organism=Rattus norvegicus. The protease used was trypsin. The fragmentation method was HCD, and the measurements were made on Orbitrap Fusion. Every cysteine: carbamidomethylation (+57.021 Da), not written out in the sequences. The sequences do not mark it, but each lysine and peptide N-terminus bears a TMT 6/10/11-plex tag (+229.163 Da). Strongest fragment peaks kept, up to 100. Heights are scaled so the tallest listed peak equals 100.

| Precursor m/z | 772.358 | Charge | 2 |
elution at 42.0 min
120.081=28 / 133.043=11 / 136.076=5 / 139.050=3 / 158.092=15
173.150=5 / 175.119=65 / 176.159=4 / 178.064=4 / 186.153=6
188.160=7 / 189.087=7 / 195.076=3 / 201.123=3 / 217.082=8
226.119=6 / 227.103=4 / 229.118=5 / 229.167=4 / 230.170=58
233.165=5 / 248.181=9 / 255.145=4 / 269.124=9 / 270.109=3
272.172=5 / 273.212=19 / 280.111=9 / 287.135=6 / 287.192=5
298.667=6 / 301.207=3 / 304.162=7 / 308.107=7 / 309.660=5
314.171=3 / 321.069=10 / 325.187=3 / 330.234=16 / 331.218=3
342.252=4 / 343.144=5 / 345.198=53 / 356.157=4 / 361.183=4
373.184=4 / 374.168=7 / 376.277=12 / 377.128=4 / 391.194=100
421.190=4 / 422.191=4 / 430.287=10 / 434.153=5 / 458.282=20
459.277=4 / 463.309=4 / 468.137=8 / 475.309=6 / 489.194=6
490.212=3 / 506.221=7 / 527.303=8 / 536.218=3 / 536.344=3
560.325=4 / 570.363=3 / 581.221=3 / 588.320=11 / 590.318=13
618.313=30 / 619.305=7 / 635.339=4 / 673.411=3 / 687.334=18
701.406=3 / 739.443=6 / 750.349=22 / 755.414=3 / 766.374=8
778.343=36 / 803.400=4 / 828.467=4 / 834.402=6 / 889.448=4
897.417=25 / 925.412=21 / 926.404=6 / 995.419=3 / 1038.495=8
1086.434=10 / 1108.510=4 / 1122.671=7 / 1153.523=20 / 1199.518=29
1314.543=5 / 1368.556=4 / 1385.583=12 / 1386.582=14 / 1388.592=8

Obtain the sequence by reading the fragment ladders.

The precursor has m/z 772.358 and charge 2+, which gives a neutral mass of 1542.701 Da.

y fragments, read from the C-terminus, starting with one water and one proton (19.018):
y1 175.119: +156.101 = R
y2 304.162: +129.043 = E
y3 391.194: +87.032 = S
y4 506.221: +115.027 = D
y5 619.305: +113.084 = L/I
y6 766.374: +147.069 = F
y7 926.404: +160.030 = C(+57.02)
y8 1086.434: +160.030 = C(+57.02)
y9 1199.518: +113.084 = L/I
End of the y ladder to MH+: 344.19 = D with the terminal +229.16

b ladder as read from the N-terminus, with a proton (1.007) as the base:
b1 345.198: +344.191 = D with the terminal +229.16
b2 458.282: +113.084 = L/I
b3 618.313: +160.031 = C(+57.02)
b4 778.343: +160.030 = C(+57.02)
b5 925.412: +147.069 = F
b6 1038.495: +113.083 = L/I
b7 1153.523: +115.028 = D
MH+ minus water minus the last b ion: 372.18 = a mass that would fit W + W

The matching peptide is DLCCFLDSER; 1542.701 Da is its calculated mass. The masses do not tell L from I, so that choice is not read from the ladders.

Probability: 99%
Peak annotations: 175.119 y1, 304.162 y2, 391.194 y3, 506.221 y4, 619.305 y5, 766.374 y6, 926.404 y7, 1086.434 y8, 1199.518 y9, 345.198 b1, 458.282 b2, 618.313 b3, 778.343 b4, 925.412 b5, 1038.495 b6, 1153.523 b7, 158.092 y1-NH3, 287.135 y2-NH3, 373.184 y3-H2O, 374.168 y3-NH3, 489.194 y4-NH3, 430.287 a2, 590.318 a3, 750.349 a4, 897.417 a5, 189.087 internal SE-CO, 201.123 internal LD-CO, 217.082 internal SE, 229.118 internal LD, 280.111 internal CF-CO, 308.107 internal CF, 321.069 internal CC, 421.190 internal CFL, 434.153 internal LCC, 468.137 internal CCF, 536.218 internal CFLD, 581.221 internal LCCF, 120.081 immonium F, 133.043 immonium C(cam), 230.170 tag ion